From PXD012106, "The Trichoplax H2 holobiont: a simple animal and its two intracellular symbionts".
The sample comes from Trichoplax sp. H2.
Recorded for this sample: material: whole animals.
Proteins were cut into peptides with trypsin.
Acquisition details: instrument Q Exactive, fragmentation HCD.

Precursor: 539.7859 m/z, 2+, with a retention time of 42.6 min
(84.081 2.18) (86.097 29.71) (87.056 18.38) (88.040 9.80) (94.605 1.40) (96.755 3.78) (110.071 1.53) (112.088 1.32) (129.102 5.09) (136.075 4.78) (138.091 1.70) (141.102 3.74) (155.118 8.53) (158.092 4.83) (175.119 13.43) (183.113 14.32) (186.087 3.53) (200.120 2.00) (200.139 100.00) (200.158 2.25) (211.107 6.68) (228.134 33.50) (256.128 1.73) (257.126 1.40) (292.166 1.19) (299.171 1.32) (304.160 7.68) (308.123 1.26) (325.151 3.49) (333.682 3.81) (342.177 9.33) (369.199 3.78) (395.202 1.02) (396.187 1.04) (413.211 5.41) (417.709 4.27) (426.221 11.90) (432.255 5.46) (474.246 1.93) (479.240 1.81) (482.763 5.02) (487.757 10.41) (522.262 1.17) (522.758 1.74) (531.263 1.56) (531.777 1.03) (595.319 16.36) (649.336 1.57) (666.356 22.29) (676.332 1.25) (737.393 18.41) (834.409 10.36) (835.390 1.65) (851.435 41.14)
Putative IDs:
* NLNAAYKER 99%
Calculated monoisotopic mass: 1077.5567 Da
Error: +0.5 ppm
Share of listed intensity explained: 83%
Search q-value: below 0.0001
From protein: Metallo-beta-lactamase domain-containing protein (TRIADDRAFT_37642, B3RTI2)
Location: 140-148
Fragment ions: [(175.12, "y1"), (304.16, "y2"), (432.26, "y3"), (595.32, "y4"), (666.36, "y5"), (333.68, "y5++"), (737.39, "y6"), (369.20, "y6++"), (851.44, "y7"), (426.22, "y7++"), (482.76, "y8++"), (228.13, "b2"), (342.18, "b3"), (413.21, "b4"), (158.09, "y1-NH3"), (834.41, "y7-NH3"), (417.71, "y7-NH3++"), (474.25, "y8-NH3++"), (211.11, "b2-NH3"), (325.15, "b3-NH3"), (395.20, "b4-H2O"), (396.19, "b4-NH3"), (87.06, "a1"), (200.14, "a2"), (186.09, "int(NA)"), (257.13, "int(NAA)"), (292.17, "int(YK)"), (299.17, "int(LNA)"), (84.08, "immonium K-NH3"), (86.10, "immonium L/I"), (112.09, "immonium R-NH3"), (136.08, "immonium Y")]